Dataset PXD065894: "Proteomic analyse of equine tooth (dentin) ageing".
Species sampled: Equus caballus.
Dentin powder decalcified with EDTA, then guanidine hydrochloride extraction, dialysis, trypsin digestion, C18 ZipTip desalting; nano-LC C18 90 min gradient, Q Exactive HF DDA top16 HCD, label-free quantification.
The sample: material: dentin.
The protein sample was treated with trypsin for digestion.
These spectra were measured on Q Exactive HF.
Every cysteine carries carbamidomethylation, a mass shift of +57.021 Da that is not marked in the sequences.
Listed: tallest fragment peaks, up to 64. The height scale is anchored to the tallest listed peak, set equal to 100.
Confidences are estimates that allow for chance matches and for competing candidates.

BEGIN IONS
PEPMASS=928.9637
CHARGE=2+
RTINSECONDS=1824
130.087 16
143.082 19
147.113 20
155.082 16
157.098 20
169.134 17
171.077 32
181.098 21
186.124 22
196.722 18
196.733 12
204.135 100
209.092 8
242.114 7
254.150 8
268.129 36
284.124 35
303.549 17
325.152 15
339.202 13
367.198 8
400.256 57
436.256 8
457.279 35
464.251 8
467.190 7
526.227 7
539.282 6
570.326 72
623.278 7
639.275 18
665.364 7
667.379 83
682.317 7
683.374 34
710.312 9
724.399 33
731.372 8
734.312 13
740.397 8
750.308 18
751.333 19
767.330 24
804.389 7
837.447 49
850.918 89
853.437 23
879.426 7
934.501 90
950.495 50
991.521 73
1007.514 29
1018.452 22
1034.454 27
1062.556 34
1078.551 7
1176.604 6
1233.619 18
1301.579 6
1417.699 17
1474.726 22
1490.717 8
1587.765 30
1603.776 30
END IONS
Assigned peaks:
147.11 → y1
204.14 → y2
400.26 → y4
457.28 → y5
570.33 → y6
667.38 → y7
724.40 → y8
837.45 → y9
934.50 → y10
991.52 → y11
1062.56 → y12
1176.60 → y13
1233.62 → y14
1490.72 → y17
1603.78 → y18
850.92 → y19 2+
879.43 → y20 2+
157.10 → b2
254.15 → b3
367.20 → b4
130.09 → y1-NH3
186.12 → y2-H2O
339.20 → a4
143.08 → int(P[+15.9949]G-CO)
155.08 → int(GP)
171.08 → int(P[+15.9949]G)
268.13 → int(GPP[+15.9949])
284.12 → int(P[+15.9949]GP[+15.9949])
325.15 → int(GPP[+15.9949]G)
464.25 → int(PP[+15.9949]GPV)
Proposed peptide: VGPP[+15.9949]GP[+15.9949]SGNAGPP[+15.9949]GPP[+15.9949]GPVGK
Probability correct: 45%
Lower-ranked matches: VGP[+15.9949]P[+15.9949]GPSGNAGPP[+15.9949]GPP[+15.9949]GPVGK (15%); VGPP[+15.9949]GP[+15.9949]SGNAGPPGP[+15.9949]P[+15.9949]GPVGK (10%)
Positional isomers that this scan does not fully resolve.
Measured neutral mass: 1855.913 Da